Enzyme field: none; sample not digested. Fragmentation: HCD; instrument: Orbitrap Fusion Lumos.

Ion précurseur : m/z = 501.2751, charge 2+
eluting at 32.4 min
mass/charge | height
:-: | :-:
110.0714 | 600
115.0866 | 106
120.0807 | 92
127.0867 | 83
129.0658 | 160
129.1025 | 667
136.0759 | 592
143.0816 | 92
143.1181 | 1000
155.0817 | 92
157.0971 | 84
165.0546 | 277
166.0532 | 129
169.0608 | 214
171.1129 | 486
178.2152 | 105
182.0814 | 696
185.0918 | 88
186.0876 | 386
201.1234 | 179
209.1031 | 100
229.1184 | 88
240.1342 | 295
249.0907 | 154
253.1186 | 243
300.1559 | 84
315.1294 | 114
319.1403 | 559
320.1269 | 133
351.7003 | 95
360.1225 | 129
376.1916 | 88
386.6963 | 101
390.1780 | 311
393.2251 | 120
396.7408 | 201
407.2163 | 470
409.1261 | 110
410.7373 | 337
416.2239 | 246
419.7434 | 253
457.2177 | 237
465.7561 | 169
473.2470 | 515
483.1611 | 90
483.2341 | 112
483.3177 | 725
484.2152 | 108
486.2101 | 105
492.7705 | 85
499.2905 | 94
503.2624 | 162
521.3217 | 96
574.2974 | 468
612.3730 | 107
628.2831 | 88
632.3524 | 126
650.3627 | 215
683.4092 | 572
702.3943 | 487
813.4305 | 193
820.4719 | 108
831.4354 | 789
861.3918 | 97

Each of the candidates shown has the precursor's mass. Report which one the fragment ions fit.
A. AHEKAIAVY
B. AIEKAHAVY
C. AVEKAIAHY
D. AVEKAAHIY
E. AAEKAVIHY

The answer is AVEKAIAHY, option C. Ion matches (b and y): 6 for A, 5 for B, 17 for C, 13 for D and 7 for E.

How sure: high, 99%
Fragment ions: {"immonium H": 110.0714, "immonium Y": 136.0759, "a2": 143.1181, "b2": 171.1129, "y1": 182.0814, "internal VE-CO": 201.1234, "internal AH": 209.1031, "internal VE": 229.1184, "b3": 300.1559, "y2": 319.1403, "y6(2+)": 351.7003, "y3": 390.1780, "internal AIAH": 393.2251, "y7-H2O(2+)": 407.2163, "b8(2+)": 410.7373, "y7(2+)": 416.2239, "y8(2+)": 465.7561, "b5": 499.2905, "y4": 503.2624, "y5": 574.2974, "b6": 612.3730, "b7": 683.4092, "y6": 702.3943, "y7-H2O": 813.4305, "b8": 820.4719, "y7": 831.4354}